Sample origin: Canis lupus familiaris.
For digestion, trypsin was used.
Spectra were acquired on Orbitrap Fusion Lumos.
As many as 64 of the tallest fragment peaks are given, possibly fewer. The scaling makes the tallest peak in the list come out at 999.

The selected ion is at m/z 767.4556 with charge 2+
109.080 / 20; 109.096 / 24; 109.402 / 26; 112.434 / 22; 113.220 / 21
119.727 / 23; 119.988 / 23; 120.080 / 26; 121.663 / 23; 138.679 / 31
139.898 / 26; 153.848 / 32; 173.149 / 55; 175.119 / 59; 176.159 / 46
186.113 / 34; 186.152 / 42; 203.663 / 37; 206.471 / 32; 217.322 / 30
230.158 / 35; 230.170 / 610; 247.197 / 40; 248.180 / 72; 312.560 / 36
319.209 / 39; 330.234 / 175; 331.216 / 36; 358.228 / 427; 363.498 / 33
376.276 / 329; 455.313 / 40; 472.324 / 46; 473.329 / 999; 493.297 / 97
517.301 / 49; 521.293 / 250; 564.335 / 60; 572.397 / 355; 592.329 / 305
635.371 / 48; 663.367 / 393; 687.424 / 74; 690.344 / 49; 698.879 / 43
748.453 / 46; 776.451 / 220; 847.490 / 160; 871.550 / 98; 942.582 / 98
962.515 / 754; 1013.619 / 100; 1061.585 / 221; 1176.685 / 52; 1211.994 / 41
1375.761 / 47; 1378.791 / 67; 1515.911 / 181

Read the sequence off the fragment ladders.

Precursor record: m/z 767.4556 | charge 2+ | neutral mass 1532.897 Da.

y ions: C-terminus first, starting mass water plus a proton (19.018):
y1 376.276: +357.258 = K(+229.16)
y2 473.329: +97.053 = P
y3 572.397: +99.068 = V
y4 687.424: +115.027 = D
y6 871.550: +184.126 = a gap (could be A + L/I, in either order)
y7 942.582: +71.032 = A
y8 1013.619: +71.037 = A
y9 1176.685: +163.066 = Y
MH+ exceeds the last y ion by 357.22, corresponding to Q with the terminal +229.16

b series, N-terminal residue first, counted from a proton (1.007):
b1 358.228: +357.221 = Q with the terminal +229.16
b2 521.293: +163.065 = Y
b3 592.329: +71.036 = A
b4 663.367: +71.038 = A
b5 776.451: +113.084 = L/I
b6 847.490: +71.039 = A
b7 962.515: +115.025 = D
b8 1061.585: +99.070 = V
From the final b ion to the full peptide (MH+, water subtracted): 454.31 = a gap (could be K(+229.16) + P, in either order)

The peptide matched here is (tmt)-QYAALADVPK(tmt); its mass is calculated as 1532.897 Da. Note that the steps do not separate L from I.

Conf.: near certain, 99%
Labelled peaks: y2 at 473.329 | b7 at 962.515 | whole tag at 230.170 | b1 at 358.228 | b4 at 663.367 | y3 at 572.397 | y1 at 376.276 | b3 at 592.329 | b2 at 521.293 | b8 at 1061.585 | b5 at 776.451 | a1 at 330.234 | b6 at 847.490 | y8 at 1013.619 | y6 at 871.550 | y7 at 942.582 | a2 at 493.297 | y4 at 687.424 | a3 at 564.335 | y9 at 1176.685 | a4 at 635.371 | a5 at 748.453